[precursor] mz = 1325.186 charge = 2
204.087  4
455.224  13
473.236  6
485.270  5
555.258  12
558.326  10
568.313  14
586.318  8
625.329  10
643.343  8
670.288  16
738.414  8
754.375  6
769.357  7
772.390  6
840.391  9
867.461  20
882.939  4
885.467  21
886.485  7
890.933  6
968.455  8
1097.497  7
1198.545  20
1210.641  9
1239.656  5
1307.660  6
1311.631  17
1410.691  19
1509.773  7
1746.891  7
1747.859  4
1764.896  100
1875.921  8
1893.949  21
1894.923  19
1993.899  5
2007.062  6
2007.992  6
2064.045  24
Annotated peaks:
y4	555.258
y5 +D	670.288
y6 +V	769.357
y7 +A	840.391
y8 +Q	968.455
y9 +E	1097.497
y10 +T	1198.545
y11 +I	1311.631
y12 +V	1410.691
y13 +V	1509.773
y16 +PGT	1764.896
y16++	882.939
y17 +E	1893.949
y19 +GL	2064.045
b6	473.236
b7 +I	586.318
b8 +G	643.343
b10 +LE	885.467
b14	1239.656
y16-H2O	1746.891
y16-NH3	1747.859
y17-H2O	1875.921
b6-H2O	455.224
b7-H2O	568.313
b8-H2O	625.329
b9-H2O	738.414
b10-H2O	867.461
a7	558.326
Proposed sequence: IGTSGGIGLEPGTVVITEQAVDTC(cam)FK
Match confidence: 99%
Close rivals: -
Theoretical neutral mass: 2648.3367 Da
Cleavages seen: 15 of 25
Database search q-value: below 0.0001
Protein's organism: Homo sapiens
Precursor neutral mass: 2648.357 Da
Residues the ladder does not order: I1-G6, P11-T13, T23-K26

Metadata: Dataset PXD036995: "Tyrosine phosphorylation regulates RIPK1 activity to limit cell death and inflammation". This sample is of Homo sapiens origin. Sample details: strain: HEK293T; material: cells; genotype: overexpression of Flag-tagged human RIPK1; treatment: anti-Flag pull-down of Flag-RIPK1; extract: anti-Flag immunoprecipitate, in-gel tryptic digest. Enzyme used for proteolysis: trypsin. The mass spectrometer used was Orbitrap Fusion, with HCD as the fragmentation method.